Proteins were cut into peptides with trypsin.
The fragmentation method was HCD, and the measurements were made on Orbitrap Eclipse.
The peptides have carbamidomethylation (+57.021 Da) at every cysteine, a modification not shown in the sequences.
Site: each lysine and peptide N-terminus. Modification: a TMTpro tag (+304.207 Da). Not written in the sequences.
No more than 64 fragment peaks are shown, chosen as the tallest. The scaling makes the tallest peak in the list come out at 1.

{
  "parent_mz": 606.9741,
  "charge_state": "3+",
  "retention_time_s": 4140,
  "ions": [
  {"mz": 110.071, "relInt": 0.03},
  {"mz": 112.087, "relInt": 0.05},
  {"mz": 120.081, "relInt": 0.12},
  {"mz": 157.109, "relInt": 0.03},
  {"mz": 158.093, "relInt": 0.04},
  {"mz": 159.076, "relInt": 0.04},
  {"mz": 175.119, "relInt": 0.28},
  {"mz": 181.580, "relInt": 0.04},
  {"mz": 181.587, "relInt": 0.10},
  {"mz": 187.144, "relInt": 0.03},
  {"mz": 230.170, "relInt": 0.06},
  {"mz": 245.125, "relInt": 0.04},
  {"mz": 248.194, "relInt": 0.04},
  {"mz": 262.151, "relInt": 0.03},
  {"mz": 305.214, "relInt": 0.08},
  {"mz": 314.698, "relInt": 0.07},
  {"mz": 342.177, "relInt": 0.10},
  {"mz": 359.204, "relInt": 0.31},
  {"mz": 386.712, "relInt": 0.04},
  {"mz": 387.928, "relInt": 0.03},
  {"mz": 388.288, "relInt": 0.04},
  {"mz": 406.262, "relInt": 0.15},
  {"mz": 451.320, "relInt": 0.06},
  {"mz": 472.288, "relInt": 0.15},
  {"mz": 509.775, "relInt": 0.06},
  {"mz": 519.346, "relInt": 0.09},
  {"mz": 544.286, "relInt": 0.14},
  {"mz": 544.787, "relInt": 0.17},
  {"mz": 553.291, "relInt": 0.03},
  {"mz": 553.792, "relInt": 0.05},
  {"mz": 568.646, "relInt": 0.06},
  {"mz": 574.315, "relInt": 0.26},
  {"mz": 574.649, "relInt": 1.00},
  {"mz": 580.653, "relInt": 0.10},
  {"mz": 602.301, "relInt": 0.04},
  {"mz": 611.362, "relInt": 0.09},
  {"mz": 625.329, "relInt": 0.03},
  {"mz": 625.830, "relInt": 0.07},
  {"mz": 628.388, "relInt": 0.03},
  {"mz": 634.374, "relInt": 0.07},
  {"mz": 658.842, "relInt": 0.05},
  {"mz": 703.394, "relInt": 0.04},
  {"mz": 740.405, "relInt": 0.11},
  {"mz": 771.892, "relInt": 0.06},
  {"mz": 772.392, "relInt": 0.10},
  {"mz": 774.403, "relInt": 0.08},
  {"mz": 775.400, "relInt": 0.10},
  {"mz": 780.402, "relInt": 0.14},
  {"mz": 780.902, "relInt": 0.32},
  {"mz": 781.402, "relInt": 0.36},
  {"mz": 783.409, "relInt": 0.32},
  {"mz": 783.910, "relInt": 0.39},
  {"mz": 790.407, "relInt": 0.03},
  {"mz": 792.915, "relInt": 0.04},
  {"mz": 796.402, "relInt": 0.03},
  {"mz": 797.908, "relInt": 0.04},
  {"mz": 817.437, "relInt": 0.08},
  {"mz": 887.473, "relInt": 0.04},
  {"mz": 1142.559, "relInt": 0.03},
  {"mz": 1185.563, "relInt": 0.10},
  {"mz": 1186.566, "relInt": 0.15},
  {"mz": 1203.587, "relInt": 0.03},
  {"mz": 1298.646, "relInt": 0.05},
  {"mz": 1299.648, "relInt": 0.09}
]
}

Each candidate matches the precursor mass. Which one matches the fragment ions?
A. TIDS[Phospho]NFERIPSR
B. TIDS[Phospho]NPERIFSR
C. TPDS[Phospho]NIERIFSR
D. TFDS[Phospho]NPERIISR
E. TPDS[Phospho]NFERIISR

A.

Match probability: 99%
Matched peaks: 359.204 [y3], 175.119 [y1], 574.315 [prec-H3PO4+++], 544.787 [y9-H3PO4++ isotope], 406.262 [b1], 472.288 [y4], 544.286 [y9-H3PO4++], 120.081 [imm(F)], 740.405 [y6-NH3], 342.177 [y3-NH3], 519.346 [b2], 611.362 [y5-NH3], 817.437 [b5-H3PO4], 305.214 [intact tag], 634.374 [b3], 314.698 [y5++], 509.775 [y8++], 112.087 [imm(R-NH3)], 158.093 [y1-NH3], 887.473 [y7-NH3], 245.125 [y2-NH3], 703.394 [b4-H3PO4], 262.151 [y2], 625.329 [b8-H3PO4++], 628.388 [y5], 157.109 [y1-H2O]